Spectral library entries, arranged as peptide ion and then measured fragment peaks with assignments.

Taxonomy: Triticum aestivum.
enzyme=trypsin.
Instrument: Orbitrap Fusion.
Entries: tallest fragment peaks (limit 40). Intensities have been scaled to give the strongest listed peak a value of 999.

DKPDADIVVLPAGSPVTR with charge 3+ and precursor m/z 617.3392
<pre>
1066.58 [32] b10
996.58 [24] y10
953.49 [230] b9
897.51 [61] y9
854.42 [292] b8
836.42 [23] b8-18
784.43 [999] y8
767.41 [30] y8-17
766.42 [32] y8-18
755.36 [206] b7
710.37 [44]
687.38 [177] y7
642.27 [50] b6
611.30 [54] internal PDADIV
559.32 [25] y5
520.33 [214]
512.24 [54] internal PDADI
503.31 [263]
472.29 [63] y4
455.26 [23] y4-17
449.26 [28] y9^2+
427.71 [52] b8^2+
415.20 [27]
399.15 [58] internal PDAD
392.72 [338] y8^2+
313.15 [29] internal PAGS
286.15 [25]
258.16 [33] y2-18
226.12 [31] b2-18
213.16 [23] internal IV
197.13 [38] internal PV
185.16 [23] internal IV-28
175.12 [35] y1
169.10 [49] internal PA
143.12 [33]
141.10 [60] internal PA-28
136.08 [32]
133.09 [27]
129.10 [84]
120.08 [39]
</pre>
Estimated confidence: 99%

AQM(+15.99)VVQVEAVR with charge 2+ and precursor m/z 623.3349
<pre>
1046.57 [380] y9
982.56 [371] y9-64
899.53 [556] y8
816.45 [268]
800.46 [999] y7
782.44 [199]
744.00 [151]
701.39 [549] y6
639.30 [80]
614.76 [85]
591.34 [139] precursor-64^2+
578.81 [134] y10-18^2+
573.34 [188] y5
474.27 [219] y4
446.21 [84] b4
432.39 [73]
361.16 [140]
347.14 [310] b3
345.22 [161] y3
255.14 [89]
247.11 [145] internal M(+15.99)V
240.13 [76]
228.13 [206] internal VQ
219.12 [179] internal M(+15.99)V-28
200.14 [337] internal VQ-28
200.10 [482] b2
199.14 [73] internal VV
186.12 [168]
183.11 [90]
183.08 [299] b2-17
175.12 [268] y1
173.09 [72]
159.08 [80]
147.11 [83]
143.12 [307]
141.10 [86]
138.15 [71]
138.14 [76]
129.10 [570]
120.08 [86]
</pre>
Estimated confidence: 99%